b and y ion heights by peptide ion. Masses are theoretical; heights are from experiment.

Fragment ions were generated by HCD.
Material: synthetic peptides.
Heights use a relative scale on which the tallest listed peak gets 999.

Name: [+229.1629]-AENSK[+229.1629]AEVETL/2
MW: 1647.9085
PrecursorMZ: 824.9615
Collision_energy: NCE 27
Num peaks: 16
233.150 30 y2
301.207 90 b1
362.192 20 y3
430.250 110 b2
494.795 90 b5^2
530.314 100 b6^2
544.293 50 b3
594.835 490 b7^2
631.325 30 b4
644.369 569 b8^2
708.890 999 b9^2
759.414 659 b10^2
1105.630 30 y8
1188.662 20 b7
1219.673 40 y9
1348.716 20 y10

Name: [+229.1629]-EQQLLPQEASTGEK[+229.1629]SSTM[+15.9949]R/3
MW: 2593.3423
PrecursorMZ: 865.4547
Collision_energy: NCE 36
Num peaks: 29
175.119 150 y1
359.213 230 b1
477.766 30 y6^2
487.271 160 b2
597.266 10 y5
615.330 490 b3
664.838 10 y10^2
728.414 769 b4
841.498 999 b5
877.433 150 y14^2
933.975 30 y15^2
938.551 20 b6
990.517 20 y16^2
999.549 50 b14^2
1043.065 30 b15^2
1066.609 40 b7
1086.581 80 b16^2
1118.576 20 y18^2
1137.105 20 b17^2
1140.588 20 y8
1195.652 60 b8
1210.623 30 b18^2
1241.636 10 y9
1266.689 30 b9
1328.668 30 y10
1353.721 10 b10
1399.705 10 y11
1640.833 20 b13
1753.859 20 y14

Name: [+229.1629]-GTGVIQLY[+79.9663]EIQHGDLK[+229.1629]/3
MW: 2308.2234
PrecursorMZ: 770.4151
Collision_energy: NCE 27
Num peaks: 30
287.192 20 b1
376.276 410 y1
388.239 40 b2
399.737 909 y5^2
463.766 230 y6^2
489.360 529 y2
520.309 220 y7^2
544.329 210 b4
584.830 70 y8^2
604.387 160 y3
657.413 350 b5
661.408 999 y4
706.345 90 y9^2
762.887 90 y10^2
785.472 350 b6
798.467 589 y5
824.919 410 b12^2
826.916 40 y11^2
853.429 100 b13^2
883.458 50 y12^2
898.556 140 b7
910.943 210 b14^2
926.526 170 y6
967.485 90 b15^2
1039.610 60 y7
1141.586 40 b8
1168.652 50 y8
1270.628 140 b9
1383.712 110 b10
1511.771 150 b11

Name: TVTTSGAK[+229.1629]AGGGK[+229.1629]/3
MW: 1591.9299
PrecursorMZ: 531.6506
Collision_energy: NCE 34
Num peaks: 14
201.123 222 b2
302.171 67 b3
376.276 22 y1
433.297 44 y2
488.321 178 y6^2
490.319 111 y3
523.840 100 y7^2
547.340 255 y4
552.351 411 y8^2
595.867 544 y9^2
618.377 189 y5
646.390 389 y10^2
696.914 999 y11^2
746.448 11 y12^2

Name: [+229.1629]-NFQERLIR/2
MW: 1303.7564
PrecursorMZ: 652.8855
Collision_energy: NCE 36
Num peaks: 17
175.119 702 y1
288.203 81 y2
344.213 162 b1
401.287 135 y3
452.746 162 b5^2
481.283 27 y7^2
491.282 108 b2
509.288 108 b6^2
557.388 162 y4
565.830 135 b7^2
619.340 162 b3
748.383 243 b4
814.489 27 y6
904.484 81 b5
961.558 54 y7
1017.568 81 b6
1130.652 999 b7

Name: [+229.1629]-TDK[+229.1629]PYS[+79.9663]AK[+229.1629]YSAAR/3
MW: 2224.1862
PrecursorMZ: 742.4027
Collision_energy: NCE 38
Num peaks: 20
175.119 709 y1
246.156 80 y2
317.193 70 y3
331.218 130 b1
402.255 310 b3^2
404.225 130 y4
446.245 999 b2
450.781 50 b4^2
462.777 50 y6^2
498.295 370 y7^2
532.313 100 b5^2
581.795 20 y8^2
711.853 40 y10^2
803.503 120 b3
890.482 80 y11^2
924.546 30 y6
955.007 30 b10^2
990.526 40 b11^2
995.584 180 y7
1063.619 30 b5

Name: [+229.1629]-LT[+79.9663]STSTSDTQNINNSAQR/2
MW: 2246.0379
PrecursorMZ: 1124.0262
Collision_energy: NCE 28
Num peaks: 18
175.119 250 y1
343.254 490 b1
461.247 130 y4
524.268 500 b2
575.290 180 y5
611.300 120 b3
689.333 370 y6
712.348 110 b4
802.417 180 y7
916.460 140 y8
1044.518 210 y9
1102.487 619 b8
1145.566 999 y10
1260.593 100 y11
1347.625 230 y12
1448.672 140 y13
1535.704 230 y14
1723.784 699 y16

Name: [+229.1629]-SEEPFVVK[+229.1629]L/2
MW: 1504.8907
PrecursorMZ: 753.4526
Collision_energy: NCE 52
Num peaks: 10
317.202 789 b1
446.245 999 b2
489.360 240 y2
575.287 719 b3
588.428 110 y3
672.340 360 b4
687.497 20 y4
819.409 190 b5
918.477 30 b6
931.618 10 y6

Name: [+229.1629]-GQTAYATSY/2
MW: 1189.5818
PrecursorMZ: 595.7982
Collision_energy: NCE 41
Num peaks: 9
182.081 310 y1
269.113 110 y2
287.192 50 b1
415.250 190 b2
516.298 460 b3
587.335 999 b4
750.398 470 b5
821.435 130 b6
922.483 10 b7

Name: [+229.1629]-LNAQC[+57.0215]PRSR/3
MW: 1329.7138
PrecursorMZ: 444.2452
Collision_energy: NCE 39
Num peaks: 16
175.119 921 y1
258.156 143 y4^2
262.151 195 y2
338.171 65 y5^2
343.254 402 b1
402.201 52 y6^2
437.719 117 y7^2
457.297 999 b2
494.741 467 y8^2
515.305 143 y4
528.334 688 b3
535.292 78 b7^2
578.808 234 b8^2
656.393 363 b4
816.424 65 b5
874.431 65 y7

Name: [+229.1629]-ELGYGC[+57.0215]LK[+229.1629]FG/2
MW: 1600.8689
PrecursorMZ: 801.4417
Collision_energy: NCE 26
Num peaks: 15
359.213 440 b1
472.297 370 b2
529.318 100 b3
580.366 160 y3
690.391 999 b8^2
692.382 290 b4
693.450 110 y4
763.926 679 b9^2
853.480 90 y5
909.434 110 b6
910.502 440 y6
1022.518 100 b7
1073.565 190 y7
1130.587 460 y8
1243.671 500 y9